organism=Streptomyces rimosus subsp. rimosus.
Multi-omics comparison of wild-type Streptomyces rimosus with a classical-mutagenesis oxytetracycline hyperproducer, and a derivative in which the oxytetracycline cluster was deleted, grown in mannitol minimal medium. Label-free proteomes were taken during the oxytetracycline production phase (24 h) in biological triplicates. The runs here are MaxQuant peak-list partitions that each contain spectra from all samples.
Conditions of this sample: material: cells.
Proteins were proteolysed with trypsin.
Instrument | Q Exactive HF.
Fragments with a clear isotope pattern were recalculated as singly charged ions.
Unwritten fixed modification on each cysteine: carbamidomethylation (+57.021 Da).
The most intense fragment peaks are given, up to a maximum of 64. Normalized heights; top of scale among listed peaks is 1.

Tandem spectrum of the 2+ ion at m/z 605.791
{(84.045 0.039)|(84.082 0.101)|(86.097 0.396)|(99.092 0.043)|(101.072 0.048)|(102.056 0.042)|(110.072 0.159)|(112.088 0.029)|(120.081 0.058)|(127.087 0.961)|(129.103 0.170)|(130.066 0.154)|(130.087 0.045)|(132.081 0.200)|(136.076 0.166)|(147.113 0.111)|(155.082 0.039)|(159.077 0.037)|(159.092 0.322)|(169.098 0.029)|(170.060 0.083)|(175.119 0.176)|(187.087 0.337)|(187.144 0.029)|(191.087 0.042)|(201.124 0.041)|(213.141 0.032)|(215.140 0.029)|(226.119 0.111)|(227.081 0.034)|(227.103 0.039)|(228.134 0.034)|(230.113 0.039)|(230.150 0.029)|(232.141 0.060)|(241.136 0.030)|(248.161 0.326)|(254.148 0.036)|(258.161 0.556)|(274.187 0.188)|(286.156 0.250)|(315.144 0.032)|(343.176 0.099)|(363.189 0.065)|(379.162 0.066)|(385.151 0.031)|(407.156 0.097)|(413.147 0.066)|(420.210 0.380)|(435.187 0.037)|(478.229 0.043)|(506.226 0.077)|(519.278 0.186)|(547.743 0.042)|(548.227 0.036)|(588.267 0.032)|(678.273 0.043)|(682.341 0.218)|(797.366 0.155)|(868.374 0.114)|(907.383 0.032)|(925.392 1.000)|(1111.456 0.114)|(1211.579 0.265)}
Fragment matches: 147.113 (y1 +K), 248.161 (y2 +T), 363.189 (y3 +D), 420.210 (y4 +G), 519.278 (y5 +V), 682.341 (y6 +Y), 797.366 (y7 +D), 286.156 (b2 +VW), 343.176 (b3 +G), 129.103 (y1-H2O), 130.087 (y1-NH3), 230.150 (y2-H2O), 547.743 (y10-NH3++), 258.161 (a2), 315.144 (internal WGA), 407.156 (internal GADY), 435.187 (internal DYVG), 84.082 (immonium K-NH3), 136.076 (immonium Y), 159.092 (immonium W)
Candidate: VWGADYVGDTK
Assignment confidence: 99%
Elemental formula: C55H79N13O18
Matched intensity: 38%
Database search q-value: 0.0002
Observed mass: 1209.567 Da
Order not fixed by the main ion series: V1-W2